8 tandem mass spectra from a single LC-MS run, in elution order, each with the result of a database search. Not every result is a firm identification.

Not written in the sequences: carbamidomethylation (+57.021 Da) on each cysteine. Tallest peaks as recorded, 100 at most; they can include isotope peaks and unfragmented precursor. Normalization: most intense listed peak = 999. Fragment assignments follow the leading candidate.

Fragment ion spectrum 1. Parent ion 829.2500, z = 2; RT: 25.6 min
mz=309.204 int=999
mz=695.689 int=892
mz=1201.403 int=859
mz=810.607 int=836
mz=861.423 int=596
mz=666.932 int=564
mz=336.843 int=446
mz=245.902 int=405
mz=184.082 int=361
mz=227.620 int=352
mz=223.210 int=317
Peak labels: nothing assigned
Best candidate: no confident match

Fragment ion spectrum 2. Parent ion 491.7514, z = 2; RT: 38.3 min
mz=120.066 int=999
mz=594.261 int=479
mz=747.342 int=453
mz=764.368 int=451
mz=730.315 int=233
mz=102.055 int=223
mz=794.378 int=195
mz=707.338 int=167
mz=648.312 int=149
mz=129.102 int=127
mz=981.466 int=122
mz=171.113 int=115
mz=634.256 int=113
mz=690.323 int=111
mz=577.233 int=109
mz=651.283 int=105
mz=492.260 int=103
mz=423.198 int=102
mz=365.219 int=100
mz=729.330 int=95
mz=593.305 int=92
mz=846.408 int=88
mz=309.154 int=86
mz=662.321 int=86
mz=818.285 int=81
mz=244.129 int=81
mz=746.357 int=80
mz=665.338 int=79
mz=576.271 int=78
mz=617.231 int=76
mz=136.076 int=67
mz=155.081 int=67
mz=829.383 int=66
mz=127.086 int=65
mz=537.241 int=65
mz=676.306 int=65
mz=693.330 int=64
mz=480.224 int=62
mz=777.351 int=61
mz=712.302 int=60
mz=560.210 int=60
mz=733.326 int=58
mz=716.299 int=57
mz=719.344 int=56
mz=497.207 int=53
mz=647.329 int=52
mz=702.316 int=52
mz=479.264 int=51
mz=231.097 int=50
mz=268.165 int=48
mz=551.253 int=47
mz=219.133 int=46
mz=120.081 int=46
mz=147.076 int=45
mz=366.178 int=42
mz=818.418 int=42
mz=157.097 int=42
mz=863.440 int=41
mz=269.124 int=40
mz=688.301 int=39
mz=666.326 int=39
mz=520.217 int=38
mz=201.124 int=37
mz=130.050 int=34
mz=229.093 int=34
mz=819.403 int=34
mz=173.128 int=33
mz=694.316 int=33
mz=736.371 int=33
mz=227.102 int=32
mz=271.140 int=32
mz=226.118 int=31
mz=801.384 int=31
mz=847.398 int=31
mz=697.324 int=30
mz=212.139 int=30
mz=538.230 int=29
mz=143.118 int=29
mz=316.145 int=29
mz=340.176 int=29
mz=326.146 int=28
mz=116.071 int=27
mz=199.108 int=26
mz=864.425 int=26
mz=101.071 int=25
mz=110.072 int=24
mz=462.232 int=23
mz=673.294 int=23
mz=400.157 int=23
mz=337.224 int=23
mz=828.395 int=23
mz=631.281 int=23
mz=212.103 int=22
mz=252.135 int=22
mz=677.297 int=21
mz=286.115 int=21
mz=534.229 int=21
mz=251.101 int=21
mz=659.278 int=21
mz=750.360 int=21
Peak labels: 120.066: y1 | 219.133: y2 | 171.113: b2 | 268.165: b3 | 365.219: b4 | 479.264: b5 | 593.305: b6 | 707.338: b7 | 764.368: b8 | 863.440: b9 | 102.055: y1-H2O | 201.124: y2-H2O | 697.324: y7-H2O | 794.378: y8-H2O | 462.232: b5-NH3 | 576.271: b6-NH3 | 690.323: b7-NH3 | 746.357: b8-H2O | 747.342: b8-NH3 | 846.408: b9-NH3 | 143.118: a2 | 337.224: a4 | 736.371: a8 | 127.086: int GP-CO | 129.102: int GV-CO | 155.081: int GP | 157.097: int GV | 212.103: int PN | 229.093: int NN | 252.135: int GPP | 271.140: int NGV | 286.115: int NNG | 309.154: int PPN | 326.146: int PNN | 366.178: int GPPN | 400.157: int NNNG | 423.198: int PPNN | 497.207: int PNNNG | 537.241: int PPNNN | 594.261: int PPNNNG
Best candidate: IGPPNNNGVT
ID confidence: near certain, 98%
Alternatives: -
Theoretical neutral mass: 981.4880 Da
Intensity explained: 60%
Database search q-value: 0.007

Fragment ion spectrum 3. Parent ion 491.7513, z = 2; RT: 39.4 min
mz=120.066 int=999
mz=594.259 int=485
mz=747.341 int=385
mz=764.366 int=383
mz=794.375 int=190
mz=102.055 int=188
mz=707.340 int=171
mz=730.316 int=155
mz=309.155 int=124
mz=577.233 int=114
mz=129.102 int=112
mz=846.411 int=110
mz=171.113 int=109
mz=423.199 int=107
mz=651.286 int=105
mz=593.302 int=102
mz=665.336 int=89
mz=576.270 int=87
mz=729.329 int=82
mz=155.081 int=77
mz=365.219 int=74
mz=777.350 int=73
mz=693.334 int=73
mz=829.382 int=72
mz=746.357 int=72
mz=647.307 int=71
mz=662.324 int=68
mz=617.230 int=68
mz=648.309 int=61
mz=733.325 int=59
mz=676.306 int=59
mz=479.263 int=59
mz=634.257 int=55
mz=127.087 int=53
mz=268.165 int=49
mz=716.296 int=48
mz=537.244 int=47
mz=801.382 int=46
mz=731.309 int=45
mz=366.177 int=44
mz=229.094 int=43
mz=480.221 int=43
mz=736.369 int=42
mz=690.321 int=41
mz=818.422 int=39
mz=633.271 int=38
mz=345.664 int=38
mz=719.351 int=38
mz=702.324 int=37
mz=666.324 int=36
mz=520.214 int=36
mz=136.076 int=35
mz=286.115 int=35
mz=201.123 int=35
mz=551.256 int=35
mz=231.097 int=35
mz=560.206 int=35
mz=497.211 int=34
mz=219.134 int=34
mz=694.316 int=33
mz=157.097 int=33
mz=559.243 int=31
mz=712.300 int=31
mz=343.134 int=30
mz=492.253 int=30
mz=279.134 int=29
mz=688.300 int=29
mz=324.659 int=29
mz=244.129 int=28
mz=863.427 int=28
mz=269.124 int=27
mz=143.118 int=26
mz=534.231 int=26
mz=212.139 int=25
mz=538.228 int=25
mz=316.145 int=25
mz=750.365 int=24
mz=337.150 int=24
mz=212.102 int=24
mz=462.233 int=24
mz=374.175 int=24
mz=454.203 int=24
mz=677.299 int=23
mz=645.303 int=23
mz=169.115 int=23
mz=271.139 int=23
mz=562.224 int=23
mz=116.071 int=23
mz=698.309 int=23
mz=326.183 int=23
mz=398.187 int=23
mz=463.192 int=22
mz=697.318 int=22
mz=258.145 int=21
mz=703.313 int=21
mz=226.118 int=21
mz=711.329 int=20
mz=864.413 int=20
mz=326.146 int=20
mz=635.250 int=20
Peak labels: 120.066: y1 | 219.134: y2 | 171.113: b2 | 268.165: b3 | 365.219: b4 | 479.263: b5 | 593.302: b6 | 707.340: b7 | 764.366: b8 | 863.427: b9 | 102.055: y1-H2O | 201.123: y2-H2O | 258.145: y3-H2O | 697.318: y7-H2O | 698.309: y7-NH3 | 794.375: y8-H2O | 462.233: b5-NH3 | 576.270: b6-NH3 | 690.321: b7-NH3 | 746.357: b8-H2O | 747.341: b8-NH3 | 846.411: b9-NH3 | 143.118: a2 | 736.369: a8 | 127.087: int GP-CO | 129.102: int GV-CO | 155.081: int GP | 157.097: int GV | 212.102: int PN | 229.094: int NN | 271.139: int NGV | 286.115: int NNG | 309.155: int PPN | 326.146: int PNN | 343.134: int NNN | 366.177: int GPPN | 423.199: int PPNN | 497.211: int PNNNG | 537.244: int PPNNN | 594.259: int PPNNNG
Best candidate: IGPPNNNGVT
ID confidence: near certain, 98%
Alternatives: -
Theoretical neutral mass: 981.4880 Da
Intensity explained: 64%
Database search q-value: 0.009

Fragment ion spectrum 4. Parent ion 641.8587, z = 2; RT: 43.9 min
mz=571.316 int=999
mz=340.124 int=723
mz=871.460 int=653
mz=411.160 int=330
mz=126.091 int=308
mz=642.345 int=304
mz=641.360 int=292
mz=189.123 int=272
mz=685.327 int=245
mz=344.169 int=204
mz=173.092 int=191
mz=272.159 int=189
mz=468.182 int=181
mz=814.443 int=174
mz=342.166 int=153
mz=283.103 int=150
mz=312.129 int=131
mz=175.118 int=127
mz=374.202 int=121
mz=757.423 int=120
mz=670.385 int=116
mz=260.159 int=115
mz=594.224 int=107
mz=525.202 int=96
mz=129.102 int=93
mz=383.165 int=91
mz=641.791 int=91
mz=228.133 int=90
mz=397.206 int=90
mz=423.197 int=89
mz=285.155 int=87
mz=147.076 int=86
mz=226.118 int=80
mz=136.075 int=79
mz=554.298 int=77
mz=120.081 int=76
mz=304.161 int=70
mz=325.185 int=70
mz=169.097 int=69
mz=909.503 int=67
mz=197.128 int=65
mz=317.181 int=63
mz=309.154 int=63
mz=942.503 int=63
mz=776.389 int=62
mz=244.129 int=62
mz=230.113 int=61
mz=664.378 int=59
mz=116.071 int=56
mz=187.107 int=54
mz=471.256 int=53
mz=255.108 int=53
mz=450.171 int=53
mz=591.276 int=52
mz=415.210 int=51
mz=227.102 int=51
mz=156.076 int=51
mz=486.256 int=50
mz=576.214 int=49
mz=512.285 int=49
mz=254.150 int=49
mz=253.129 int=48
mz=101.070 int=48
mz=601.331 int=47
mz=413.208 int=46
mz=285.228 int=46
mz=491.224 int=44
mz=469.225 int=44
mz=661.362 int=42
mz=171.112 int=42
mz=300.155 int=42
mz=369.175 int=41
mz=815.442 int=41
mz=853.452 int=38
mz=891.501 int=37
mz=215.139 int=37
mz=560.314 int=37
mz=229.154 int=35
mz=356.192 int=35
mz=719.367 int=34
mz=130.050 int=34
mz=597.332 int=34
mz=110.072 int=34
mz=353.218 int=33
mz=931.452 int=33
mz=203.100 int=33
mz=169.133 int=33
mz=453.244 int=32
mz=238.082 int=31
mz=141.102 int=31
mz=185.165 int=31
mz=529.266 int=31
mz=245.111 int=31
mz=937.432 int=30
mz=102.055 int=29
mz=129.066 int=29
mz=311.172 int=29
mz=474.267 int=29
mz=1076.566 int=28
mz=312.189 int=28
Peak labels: 147.076: y1 | 317.181: y3 | 374.202: y4 | 757.423: y9 | 228.133: b2 | 285.155: b3 | 413.208: b4 | 597.332: b6 | 909.503: b10 | 129.066: y1-H2O | 130.050: y1-NH3 | 300.155: y3-NH3 | 356.192: y4-H2O | 891.501: b10-H2O | 101.070: imm(Q)
Best candidate: NLGQLAAAVAGLGQ
ID confidence: likely, 80%
Alternatives: NLGQLAAAVAGGLQ [long shot, 10%]
Two adjacent residues could be the other way round.

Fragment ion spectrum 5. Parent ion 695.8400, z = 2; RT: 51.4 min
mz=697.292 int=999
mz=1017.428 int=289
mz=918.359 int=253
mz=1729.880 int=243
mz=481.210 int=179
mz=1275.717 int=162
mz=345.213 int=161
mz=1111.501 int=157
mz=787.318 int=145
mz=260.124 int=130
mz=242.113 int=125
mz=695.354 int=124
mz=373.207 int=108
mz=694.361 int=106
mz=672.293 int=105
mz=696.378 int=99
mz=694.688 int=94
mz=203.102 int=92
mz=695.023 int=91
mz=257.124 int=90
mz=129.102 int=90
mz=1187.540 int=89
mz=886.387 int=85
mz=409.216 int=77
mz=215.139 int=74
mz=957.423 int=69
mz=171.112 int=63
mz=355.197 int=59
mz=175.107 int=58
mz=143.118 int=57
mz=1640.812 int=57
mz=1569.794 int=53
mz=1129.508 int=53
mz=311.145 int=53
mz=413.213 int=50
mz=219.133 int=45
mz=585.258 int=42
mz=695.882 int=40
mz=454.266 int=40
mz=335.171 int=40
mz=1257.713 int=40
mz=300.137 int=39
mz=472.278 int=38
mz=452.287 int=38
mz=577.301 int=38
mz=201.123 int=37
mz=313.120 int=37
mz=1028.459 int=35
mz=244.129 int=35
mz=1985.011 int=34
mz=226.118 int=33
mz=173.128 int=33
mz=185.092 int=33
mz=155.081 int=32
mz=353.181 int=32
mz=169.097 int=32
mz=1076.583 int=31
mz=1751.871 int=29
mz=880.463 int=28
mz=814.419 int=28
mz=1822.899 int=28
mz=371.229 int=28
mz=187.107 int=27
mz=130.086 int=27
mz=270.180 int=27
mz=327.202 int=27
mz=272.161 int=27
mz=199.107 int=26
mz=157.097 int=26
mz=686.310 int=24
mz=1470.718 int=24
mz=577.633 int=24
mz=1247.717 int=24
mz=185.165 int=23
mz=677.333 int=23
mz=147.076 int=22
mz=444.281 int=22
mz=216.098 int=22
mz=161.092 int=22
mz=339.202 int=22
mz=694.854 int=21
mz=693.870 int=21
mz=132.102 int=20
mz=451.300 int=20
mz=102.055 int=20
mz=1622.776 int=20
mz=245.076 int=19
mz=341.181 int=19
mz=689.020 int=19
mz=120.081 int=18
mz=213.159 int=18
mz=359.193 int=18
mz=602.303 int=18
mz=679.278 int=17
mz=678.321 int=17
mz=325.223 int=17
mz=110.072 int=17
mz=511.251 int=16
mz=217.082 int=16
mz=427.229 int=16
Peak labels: nothing assigned
Best candidate: no reliable match
Seems to contain ions of: TTGIVMDSGDGVTH/2 at m/z 695.32, with 203.102: b2 | 257.124: y2 | 260.124: b3 | 373.207: b4 | 413.213: y4 | 472.278: b5 | 672.293: y7 | 787.318: y8 | 918.359: y9 | 1017.428: y10 | 1187.540: y12

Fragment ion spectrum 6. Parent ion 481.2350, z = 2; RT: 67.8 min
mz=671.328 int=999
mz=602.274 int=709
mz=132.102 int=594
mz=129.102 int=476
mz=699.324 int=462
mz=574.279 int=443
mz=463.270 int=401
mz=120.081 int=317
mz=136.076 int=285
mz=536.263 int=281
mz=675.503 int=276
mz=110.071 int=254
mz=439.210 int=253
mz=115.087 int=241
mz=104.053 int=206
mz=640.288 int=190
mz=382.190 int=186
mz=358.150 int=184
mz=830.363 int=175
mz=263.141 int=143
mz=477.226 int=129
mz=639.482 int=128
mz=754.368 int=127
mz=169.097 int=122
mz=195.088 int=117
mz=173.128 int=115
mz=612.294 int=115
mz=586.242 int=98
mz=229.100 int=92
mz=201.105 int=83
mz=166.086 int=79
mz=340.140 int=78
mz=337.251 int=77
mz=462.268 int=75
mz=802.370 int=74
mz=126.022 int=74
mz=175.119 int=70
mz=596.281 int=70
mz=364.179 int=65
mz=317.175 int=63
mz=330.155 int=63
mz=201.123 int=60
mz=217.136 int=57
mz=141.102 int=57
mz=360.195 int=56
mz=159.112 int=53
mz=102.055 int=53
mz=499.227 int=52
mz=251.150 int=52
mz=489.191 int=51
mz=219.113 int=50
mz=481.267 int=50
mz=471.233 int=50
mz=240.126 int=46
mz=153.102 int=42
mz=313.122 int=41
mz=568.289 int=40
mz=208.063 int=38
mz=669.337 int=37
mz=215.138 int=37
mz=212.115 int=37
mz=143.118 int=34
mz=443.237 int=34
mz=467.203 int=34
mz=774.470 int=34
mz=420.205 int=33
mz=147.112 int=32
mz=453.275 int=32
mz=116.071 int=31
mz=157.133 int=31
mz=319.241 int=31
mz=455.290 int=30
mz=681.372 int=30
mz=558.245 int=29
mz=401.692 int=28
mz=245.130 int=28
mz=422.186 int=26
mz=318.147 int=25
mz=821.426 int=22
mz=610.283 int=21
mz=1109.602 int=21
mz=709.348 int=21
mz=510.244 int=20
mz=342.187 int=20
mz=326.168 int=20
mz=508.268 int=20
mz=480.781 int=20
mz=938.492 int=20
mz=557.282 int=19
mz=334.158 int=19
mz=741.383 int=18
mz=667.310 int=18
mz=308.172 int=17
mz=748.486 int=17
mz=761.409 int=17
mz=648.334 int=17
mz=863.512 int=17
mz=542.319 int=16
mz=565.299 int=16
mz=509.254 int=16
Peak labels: 132.102: y1 | 263.141: y2 | 360.195: y3 | 245.130: b2 | 382.190: b3 | 439.210: b4 | 602.274: b5 | 699.324: b6 | 830.363: b7 | 364.179: b3-H2O | 217.136: a2 | 574.279: a5 | 671.328: a6 | 802.370: a7 | 308.172: int IHG | 358.150: int HGY | 471.233: int IHGY | 104.053: imm(M) | 110.071: imm(H) | 136.076: imm(Y)
Best candidate: MIHGYPMI
ID confidence: very likely, 95%
Alternatives: -
Theoretical neutral mass: 960.4561 Da
Intensity explained: 48%
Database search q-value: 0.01

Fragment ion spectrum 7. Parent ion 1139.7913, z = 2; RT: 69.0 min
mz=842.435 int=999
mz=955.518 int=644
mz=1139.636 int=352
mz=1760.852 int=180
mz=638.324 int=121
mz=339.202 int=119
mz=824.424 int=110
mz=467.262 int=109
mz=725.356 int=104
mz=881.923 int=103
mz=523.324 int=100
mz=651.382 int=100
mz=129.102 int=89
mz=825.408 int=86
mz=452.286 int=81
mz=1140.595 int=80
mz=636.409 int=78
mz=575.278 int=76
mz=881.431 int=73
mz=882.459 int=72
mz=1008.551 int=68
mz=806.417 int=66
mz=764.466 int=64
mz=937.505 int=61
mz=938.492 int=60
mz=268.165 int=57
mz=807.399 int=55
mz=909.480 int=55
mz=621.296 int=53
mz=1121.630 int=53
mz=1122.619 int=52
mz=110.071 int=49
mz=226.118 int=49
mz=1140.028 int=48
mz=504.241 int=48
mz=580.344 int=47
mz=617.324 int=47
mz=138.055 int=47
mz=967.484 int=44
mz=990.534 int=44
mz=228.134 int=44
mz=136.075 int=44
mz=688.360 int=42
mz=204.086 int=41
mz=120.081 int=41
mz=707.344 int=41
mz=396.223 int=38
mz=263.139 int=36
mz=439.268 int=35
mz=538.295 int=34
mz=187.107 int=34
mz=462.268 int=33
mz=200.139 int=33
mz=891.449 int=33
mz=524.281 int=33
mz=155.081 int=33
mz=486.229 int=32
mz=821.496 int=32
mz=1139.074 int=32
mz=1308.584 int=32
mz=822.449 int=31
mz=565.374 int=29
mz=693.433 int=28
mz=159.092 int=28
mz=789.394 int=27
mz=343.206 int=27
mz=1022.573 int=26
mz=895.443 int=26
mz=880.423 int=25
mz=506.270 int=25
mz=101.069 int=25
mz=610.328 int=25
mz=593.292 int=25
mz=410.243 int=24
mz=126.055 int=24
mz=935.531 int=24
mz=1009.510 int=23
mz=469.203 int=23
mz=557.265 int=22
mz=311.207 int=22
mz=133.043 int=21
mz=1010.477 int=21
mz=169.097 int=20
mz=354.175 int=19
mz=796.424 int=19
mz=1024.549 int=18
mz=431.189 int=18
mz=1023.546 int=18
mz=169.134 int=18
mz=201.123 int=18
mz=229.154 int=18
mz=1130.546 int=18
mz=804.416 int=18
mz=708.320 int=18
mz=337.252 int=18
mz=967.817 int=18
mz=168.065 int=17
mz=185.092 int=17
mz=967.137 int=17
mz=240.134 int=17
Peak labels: nothing assigned
Best candidate: not identified

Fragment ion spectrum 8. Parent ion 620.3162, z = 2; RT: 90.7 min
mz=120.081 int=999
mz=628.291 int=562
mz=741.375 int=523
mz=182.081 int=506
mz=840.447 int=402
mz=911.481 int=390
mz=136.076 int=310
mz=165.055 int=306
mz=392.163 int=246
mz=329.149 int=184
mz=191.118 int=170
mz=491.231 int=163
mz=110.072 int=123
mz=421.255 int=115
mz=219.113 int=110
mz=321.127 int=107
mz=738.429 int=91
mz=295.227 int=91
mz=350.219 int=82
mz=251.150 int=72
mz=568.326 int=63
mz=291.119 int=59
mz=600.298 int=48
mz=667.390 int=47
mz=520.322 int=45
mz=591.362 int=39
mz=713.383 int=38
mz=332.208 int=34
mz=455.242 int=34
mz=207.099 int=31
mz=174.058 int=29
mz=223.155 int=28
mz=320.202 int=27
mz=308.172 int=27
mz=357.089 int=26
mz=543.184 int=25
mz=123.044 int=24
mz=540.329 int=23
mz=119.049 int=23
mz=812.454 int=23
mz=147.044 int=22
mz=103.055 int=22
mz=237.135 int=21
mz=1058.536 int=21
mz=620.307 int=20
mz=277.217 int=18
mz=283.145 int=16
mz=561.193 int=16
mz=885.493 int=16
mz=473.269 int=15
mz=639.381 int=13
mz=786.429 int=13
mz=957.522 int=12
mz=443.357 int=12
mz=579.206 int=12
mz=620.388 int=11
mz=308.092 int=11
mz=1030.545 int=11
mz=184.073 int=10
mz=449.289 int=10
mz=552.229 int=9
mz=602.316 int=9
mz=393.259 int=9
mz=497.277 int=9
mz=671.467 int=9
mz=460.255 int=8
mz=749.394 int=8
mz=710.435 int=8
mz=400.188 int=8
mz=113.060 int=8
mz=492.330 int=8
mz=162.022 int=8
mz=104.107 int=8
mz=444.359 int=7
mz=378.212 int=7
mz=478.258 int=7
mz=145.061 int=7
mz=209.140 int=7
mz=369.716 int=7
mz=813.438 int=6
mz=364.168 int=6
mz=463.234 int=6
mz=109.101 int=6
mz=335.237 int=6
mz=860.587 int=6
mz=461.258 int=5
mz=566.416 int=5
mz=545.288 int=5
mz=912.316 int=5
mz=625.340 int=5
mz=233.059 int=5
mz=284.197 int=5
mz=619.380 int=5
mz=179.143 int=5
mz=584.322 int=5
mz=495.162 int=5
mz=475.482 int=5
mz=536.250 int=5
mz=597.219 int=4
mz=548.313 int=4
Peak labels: 182.081: y1 | 329.149: y2 | 400.188: y3 | 600.298: y5 | 713.383: y6 | 840.447: b9 | 911.481: b10 | 1058.536: b11 | 812.454: a9 | 191.118: int AF-CO | 219.113: int AF | 120.081: imm(F) | 136.076: imm(Y)
Best candidate: [Gln->pyro-Glu]-QTSVGAISLAFY
ID confidence: toss-up, 40%
Alternatives: -

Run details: The origin of the sample is Mus musculus. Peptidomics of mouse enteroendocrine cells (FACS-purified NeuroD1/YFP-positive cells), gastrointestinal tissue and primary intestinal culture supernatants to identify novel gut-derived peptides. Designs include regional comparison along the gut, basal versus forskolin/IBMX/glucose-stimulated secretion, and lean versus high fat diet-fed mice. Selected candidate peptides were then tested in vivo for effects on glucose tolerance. Peptides analyzed as is, no protease digest. MS used: Q Exactive.